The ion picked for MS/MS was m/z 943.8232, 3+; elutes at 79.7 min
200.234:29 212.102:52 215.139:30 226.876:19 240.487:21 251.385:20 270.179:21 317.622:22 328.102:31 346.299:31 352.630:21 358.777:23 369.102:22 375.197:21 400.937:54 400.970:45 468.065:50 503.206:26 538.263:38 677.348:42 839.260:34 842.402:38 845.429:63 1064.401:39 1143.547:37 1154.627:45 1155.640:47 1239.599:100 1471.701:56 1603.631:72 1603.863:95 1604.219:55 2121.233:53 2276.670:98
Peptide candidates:
  SRQTGFPALITIFSAPNYLDVYNNK (tentative, 60%)
  something unlisted (tentative, 40%)
Observed mass: 2828.448 Da
Ion assignments:
- 375.197: y3
- 538.263: y4
- 1239.599: y10
- 677.348: b6
- 845.429: b8
- 1154.627: b11-18
- 1155.640: b11-18 M+1

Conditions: The sample under study is from Schistosoma mansoni. The sample: material: esophageal fragment; time: adult, 45 days after mouse infection. The protein sample was treated with trypsin for digestion.